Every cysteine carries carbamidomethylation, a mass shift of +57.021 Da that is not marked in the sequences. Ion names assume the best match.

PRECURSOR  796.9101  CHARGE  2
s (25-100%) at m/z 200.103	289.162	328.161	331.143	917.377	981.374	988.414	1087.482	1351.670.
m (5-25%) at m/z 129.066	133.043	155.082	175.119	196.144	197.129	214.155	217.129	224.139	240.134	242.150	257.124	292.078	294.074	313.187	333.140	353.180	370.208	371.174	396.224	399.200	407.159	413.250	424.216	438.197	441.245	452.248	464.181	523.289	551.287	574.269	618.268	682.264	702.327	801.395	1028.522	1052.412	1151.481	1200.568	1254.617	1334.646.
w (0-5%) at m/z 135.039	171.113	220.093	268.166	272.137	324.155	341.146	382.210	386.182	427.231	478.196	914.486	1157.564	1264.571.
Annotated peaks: y1 175.12; y2 289.16; y5 574.27; y6 702.33; y7 801.40; y8 914.49; y9 1028.52; y10 1157.56; y11 1254.62; y12 1351.67; b2 242.15; y2-17 272.14; y3-17 386.18; y12-17 1334.65; b2-18 224.14; a2 214.16; int(PPE) 324.16; int(PEN) 341.15; int(VQGN) 399.20; int(PPEN) 438.20
Rank 1: QLPPENIVQGNNNR
How sure: 99%
Calculated monoisotopic mass: 1591.8067 Da; Organism: Spodoptera frugiperda

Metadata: Species in the dataset: Spodoptera frugiperda and Trichoplusia ni. Recorded for this sample: strain: Sf21; material: cells; extract: tryptic peptides, high pH reversed-phase prefractionated; method: MaxQuant Andromeda peak list, HCD FTMS. Digested with trypsin. These are deconvoluted peaks, so an ion of higher charge, the precursor included, can appear at its 1+ m/z.